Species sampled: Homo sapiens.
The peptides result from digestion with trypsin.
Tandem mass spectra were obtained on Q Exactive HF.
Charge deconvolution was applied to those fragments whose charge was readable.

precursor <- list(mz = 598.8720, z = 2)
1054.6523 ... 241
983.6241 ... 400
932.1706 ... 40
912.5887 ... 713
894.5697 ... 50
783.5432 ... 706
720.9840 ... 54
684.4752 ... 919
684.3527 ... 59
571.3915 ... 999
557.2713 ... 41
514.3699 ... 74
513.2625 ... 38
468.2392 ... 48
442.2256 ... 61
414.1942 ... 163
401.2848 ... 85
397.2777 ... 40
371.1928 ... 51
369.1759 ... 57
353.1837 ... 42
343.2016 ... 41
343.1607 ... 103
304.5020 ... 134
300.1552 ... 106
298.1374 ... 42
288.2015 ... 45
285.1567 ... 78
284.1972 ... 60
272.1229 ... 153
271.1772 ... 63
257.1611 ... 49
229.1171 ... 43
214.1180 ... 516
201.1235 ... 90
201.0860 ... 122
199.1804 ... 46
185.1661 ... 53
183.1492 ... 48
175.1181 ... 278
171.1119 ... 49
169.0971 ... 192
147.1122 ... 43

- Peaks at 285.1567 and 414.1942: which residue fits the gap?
  The gap equals 129.0375 and corresponds to glutamate (E), which has a residue mass of 129.0426.

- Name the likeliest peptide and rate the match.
  AAAAEVLGLILR 99%

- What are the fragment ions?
  175.1181 = y1 +R, 288.2015 = y2 +L, 401.2848 = y3 +I, 514.3699 = y4 +L, 571.3915 = y5 +G, 684.4752 = y6 +L, 783.5432 = y7 +V, 912.5887 = y8 +E, 983.6241 = y9 +A, 1054.6523 = y10 +A, 214.1180 = b3 +AAA, 285.1567 = b4 +A, 414.1942 = b5 +E, 513.2625 = b6 +V, 271.1772 = y2-17, 894.5697 = y8-18, 257.1611 = a4, 171.1119 = internal LG, 201.0860 = internal AE, 201.1235 = internal EV-28, 229.1171 = internal EV, 272.1229 = internal AAE, 284.1972 = internal LGL, 300.1552 = internal AEV, 343.1607 = internal AAAE, 371.1928 = internal AAEV, 397.2777 = internal LGLI